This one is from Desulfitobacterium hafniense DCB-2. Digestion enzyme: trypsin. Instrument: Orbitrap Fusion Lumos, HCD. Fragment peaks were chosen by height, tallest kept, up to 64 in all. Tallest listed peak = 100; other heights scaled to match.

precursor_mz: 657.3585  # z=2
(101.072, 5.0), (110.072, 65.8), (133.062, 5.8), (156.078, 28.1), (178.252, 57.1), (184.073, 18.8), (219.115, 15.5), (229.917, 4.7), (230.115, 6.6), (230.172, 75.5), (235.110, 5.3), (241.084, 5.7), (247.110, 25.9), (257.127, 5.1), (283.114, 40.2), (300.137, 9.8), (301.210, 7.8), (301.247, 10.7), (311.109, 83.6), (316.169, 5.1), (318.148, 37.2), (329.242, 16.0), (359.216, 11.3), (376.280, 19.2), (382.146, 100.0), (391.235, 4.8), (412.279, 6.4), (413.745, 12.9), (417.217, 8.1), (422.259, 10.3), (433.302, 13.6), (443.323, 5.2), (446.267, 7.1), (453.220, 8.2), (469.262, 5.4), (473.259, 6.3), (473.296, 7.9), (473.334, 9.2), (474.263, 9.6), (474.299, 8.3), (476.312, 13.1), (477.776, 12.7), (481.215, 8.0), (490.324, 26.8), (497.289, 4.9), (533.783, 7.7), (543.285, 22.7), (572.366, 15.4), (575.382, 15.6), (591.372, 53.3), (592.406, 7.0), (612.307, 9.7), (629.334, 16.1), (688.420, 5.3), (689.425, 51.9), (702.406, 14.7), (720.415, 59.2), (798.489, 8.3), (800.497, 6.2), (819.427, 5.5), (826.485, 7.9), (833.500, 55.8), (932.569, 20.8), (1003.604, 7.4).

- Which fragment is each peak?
  230.172 tag ion, 235.110 internal YA, 247.110 b2-CH4SO, 283.114 a2, 311.109 b2, 318.148 b3-CH4SO, 376.280 y1, 382.146 b3, 417.217 b4-CH4SO, 433.302 y2, 453.220 a4, 473.296 y3-NH3, 481.215 b4, 490.324 y3, 591.372 y4, 702.406 y5-H2O, 720.415 y5, 833.500 y6, 932.569 y7, 1003.604 y8

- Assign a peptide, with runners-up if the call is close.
  M[Oxidation]YAVIETGGK[TMT6plex]
Certainty: 99%
Also possible: none found